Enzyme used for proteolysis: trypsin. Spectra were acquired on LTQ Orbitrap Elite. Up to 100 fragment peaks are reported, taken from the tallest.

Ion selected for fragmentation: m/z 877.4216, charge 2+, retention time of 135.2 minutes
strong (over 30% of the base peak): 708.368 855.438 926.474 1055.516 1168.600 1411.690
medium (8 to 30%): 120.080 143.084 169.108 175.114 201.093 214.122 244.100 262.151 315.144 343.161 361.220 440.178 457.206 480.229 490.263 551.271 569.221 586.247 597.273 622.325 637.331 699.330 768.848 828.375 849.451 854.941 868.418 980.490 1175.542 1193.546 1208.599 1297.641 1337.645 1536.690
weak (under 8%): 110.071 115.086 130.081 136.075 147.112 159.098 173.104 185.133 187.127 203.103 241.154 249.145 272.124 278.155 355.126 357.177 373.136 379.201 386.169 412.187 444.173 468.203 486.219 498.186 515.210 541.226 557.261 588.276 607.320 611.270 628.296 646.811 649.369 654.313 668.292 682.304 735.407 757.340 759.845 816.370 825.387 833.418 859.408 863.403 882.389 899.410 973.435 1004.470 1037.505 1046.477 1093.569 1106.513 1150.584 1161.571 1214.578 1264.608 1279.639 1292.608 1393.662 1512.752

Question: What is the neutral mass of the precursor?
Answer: 1752.829 Da, found by subtracting 1.00728 from the m/z and multiplying the difference by 2.

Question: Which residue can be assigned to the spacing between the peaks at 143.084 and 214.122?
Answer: The residue mass of alanine (A) is 71.037, which matches the gap of 71.038.

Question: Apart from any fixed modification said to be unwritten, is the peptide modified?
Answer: No.

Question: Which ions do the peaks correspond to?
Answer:
- a2, 115.086
- F immonium, 120.080
- b2, 143.084
- b3, 214.122
- y2, 262.151
- internal AAE, 272.124
- b4, 343.161
- internal ENE-H2O, 355.126
- internal NEL, 357.177
- y3, 361.220
- internal ENE, 373.136
- internal AAEN, 386.169
- b5-NH3, 440.178
- internal AENE, 444.173
- b5, 457.206
- internal ENEL, 486.219
- y4, 490.263
- b6-NH3, 569.221
- b6, 586.247
- y5, 637.331
- b7-NH3, 682.304
- b7, 699.330
- y6, 708.368
- b8, 828.375
- y7, 855.438
- prec-H2O^2, 868.418
- b9-NH3, 882.389
- b9, 899.410
- y8, 926.474
- y9-H2O, 1037.505
- b10, 1046.477
- y9, 1055.516
- y10-H2O, 1150.584
- y10, 1168.600
- y11-H2O, 1279.639
- y11, 1297.641
- y12, 1411.690

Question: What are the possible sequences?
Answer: AAAENELEAFAFEVSR 99%

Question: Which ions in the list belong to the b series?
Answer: b2, b3, b4, b5, b6, b7, b8, b9 and b10.

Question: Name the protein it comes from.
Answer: HYPK_UBA domain-containing protein (HPBE_LOCUS27181, A0A183GWW2), residues 136 to 151.